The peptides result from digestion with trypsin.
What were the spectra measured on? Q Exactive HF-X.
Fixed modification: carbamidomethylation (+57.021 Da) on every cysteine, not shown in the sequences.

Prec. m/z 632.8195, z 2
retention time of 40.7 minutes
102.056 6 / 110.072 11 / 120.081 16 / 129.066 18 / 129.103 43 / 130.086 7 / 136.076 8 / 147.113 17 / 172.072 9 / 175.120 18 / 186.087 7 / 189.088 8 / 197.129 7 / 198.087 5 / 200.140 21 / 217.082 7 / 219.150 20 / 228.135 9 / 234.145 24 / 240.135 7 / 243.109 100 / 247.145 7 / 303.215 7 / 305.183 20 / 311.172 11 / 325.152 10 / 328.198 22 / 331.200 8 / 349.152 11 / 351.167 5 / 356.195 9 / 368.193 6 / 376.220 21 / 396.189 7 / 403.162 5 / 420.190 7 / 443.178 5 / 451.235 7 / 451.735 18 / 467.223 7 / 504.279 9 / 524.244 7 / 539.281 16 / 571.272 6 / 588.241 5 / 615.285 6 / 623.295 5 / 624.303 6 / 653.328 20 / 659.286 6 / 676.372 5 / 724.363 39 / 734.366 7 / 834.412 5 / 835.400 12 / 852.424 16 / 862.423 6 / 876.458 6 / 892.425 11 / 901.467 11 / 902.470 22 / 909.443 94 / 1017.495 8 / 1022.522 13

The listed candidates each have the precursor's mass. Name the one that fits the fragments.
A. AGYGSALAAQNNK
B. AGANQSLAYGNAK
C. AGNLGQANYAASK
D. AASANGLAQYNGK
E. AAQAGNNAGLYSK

Option: C; peptide: AGNLGQANYAASK. A count of matched b and y ions gives 3 for A, 2 for B, 13 for C, 1 for D and 2 for E.

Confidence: 0.99
Interpreted peaks: b2+ 129.066, y1-H2O+ 129.103, y1-NH3+ 130.086, imm(Y) 136.076, y1+ 147.113, int GN 172.072, int GQ 186.087, int NL-CO 200.140, int NL 228.135, y2+ 234.145, b3+ 243.109, y3+ 305.183, a4+ 328.198, int ANY 349.152, b4+ 356.195, y4+ 376.220, b5-NH3+ 396.189, int ANYA 420.190, b6-NH3+ 524.244, y5+ 539.281, parent-NH3++ 624.303, y6+ 653.328, y7+ 724.363, y8-H2O+ 834.412, y8-NH3+ 835.400, y8+ 852.424, y9-NH3+ 892.425, y9+ 909.443, y10+ 1022.522